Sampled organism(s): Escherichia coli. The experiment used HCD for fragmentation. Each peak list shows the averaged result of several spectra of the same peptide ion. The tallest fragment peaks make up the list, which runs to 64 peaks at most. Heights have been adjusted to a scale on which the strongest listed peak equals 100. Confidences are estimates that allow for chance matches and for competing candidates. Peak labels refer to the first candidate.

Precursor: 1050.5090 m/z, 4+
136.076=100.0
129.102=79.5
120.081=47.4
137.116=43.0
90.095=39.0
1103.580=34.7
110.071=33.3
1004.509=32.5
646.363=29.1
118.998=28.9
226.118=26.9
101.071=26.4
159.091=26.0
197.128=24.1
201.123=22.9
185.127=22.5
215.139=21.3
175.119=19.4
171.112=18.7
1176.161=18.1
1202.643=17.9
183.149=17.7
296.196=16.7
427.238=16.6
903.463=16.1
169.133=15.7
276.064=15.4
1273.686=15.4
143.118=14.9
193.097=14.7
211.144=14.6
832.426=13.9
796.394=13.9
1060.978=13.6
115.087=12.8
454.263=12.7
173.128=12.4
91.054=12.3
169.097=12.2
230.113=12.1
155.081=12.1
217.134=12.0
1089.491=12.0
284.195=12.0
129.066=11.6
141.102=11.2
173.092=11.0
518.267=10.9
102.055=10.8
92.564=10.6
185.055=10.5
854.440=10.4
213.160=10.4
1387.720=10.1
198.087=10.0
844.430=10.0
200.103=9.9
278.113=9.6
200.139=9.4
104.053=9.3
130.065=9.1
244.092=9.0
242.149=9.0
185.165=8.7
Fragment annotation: y1 at 175.119 | y5 at 518.267 | y6 at 646.363 | y8 at 832.426 | y9 at 903.463 | y10 at 1004.509 | y11 at 1103.580 | y12 at 1202.643 | y13 at 1273.686 | y14 at 1387.720 | b2 at 276.064 | b20^2 at 1060.978 | b21^2 at 1089.491 | ASA internal at 230.113 | ADG internal at 244.092 | PVV internal at 296.196 | PVVM internal at 427.238 | Imm-M at 104.053 | Imm-F at 120.081 | Imm-Y at 136.076
Assignment: C(+57.02)DKPVVMVGAMRPSTSMSADGPFNLYNAVVTAADKASANR, fairly confident, 90%
Mods: carbamidomethylation on C1; Cleavages seen: 13 of 39; Species: Escherichia coli